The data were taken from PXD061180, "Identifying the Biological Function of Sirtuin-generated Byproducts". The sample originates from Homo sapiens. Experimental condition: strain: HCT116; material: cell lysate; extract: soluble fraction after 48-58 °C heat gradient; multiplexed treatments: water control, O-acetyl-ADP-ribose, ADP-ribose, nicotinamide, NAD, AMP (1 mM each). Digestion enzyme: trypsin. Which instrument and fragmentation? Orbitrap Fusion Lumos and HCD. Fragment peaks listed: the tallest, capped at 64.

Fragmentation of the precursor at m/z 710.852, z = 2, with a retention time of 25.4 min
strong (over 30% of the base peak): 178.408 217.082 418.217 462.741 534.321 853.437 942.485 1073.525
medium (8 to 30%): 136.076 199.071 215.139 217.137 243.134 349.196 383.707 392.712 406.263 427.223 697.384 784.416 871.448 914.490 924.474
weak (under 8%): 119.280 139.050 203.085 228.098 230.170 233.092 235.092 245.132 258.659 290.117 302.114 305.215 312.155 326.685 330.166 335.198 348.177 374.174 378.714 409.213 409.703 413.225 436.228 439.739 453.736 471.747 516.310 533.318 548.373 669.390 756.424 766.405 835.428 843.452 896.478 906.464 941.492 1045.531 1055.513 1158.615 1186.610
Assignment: [+304.2071]-TQYSSAMLES [confident, 99%]
Modified residues: a TMTpro tag on the N-terminus | Molecular formula: C54[13C]7H98N12[15N]2O22S | Cleavages seen: 8 of 9 | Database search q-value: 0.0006 | Protein: Puromycin-sensitive aminopeptidase (NPEPPS, P55786) | Residues: 591-600 | Taxon: Homo sapiens | Cleavage: one end was not made by the enzyme | Residues the ladder does not order: E9-S10
What each peak is: immonium Y 136.076; int. AM 203.085; int. LE-CO 215.139; y2-H2O 217.082; int. ML-CO 217.137; y2 235.092; int. LE 243.134; int. ML 245.132; int. SAM 290.117; whole tag 305.215; y3-H2O 330.166; y3 348.177; int. MLE 374.174; b1 406.263; b2-H2O 516.310; b2 534.321; a3 669.390; b3 697.384; a4 756.424; b4-H2O 766.405; b4 784.416; a5 843.452; b5-H2O 853.437; b5 871.448; a6 914.490; b6-H2O 924.474; b6 942.485; a7 1045.531; b7-H2O 1055.513; b7 1073.525; a8 1158.615; b8 1186.610